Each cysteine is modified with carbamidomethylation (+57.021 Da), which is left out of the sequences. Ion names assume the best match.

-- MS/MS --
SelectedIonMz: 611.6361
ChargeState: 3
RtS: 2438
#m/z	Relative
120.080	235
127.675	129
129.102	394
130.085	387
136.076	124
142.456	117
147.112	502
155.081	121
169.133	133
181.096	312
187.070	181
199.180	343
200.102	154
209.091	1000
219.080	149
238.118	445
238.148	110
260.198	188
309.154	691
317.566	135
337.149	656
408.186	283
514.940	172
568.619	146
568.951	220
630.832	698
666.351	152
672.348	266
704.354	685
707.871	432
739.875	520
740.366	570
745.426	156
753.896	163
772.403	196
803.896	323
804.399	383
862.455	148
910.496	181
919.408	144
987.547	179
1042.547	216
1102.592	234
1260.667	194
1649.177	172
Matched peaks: 147.112 [y1 +K]; 260.198 [y2 +I]; 1102.592 [y9]; 1260.667 [y11 +SA]; 630.832 [y11^2+]; 704.354 [y12^2+ +M(+15.99)]; 739.875 [y13^2+ +A]; 803.896 [y15^2+ +GA]; 568.619 [y16^3+ +P]; 129.102 [y1-H2O]; 130.085 [y1-NH3]; 707.871 [y13-CH4SO^2+]; 209.091 [b2-H2O]; 337.149 [b4-H2O]; 408.186 [b5-H2O]; 155.081 [internal PG]; 187.070 [internal AD]; 200.102 [internal GAA]; 219.080 [internal AM(+15.99)]; 568.951 [y16^3+ isotope]; 804.399 [y15^2+ isotope]
Peptide call: EPGAAM(+15.99)SADELEKDLIK (prob. 90%)
Modifications: oxidation on M6
Elemental formula: C77H129N19O30S
Precursor error: -0.5 ppm
Explained intensity: 59%
Cleavages seen: 8 of 16
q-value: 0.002
Protein match: mRNA-decapping enzyme 1 (dcap-1, Q9N363)
Protein positions: 213-229
Protein's organism: Caenorhabditis elegans
Residues the ladder does not order: G3-A4, S7-A8, D9-L15

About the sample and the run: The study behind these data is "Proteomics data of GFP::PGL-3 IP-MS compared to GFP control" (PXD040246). Organism: Caenorhabditis elegans. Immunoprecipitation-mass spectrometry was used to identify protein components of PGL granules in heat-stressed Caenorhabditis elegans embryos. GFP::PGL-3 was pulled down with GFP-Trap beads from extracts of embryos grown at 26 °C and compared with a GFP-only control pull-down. Experimental condition: material: embryos; treatment: heat stress (26 °C); extract: GFP-Trap immunoprecipitation. Enzymatic digestion was performed using trypsin. MS/MS on Orbitrap Exploris 480, fragmentation by HCD.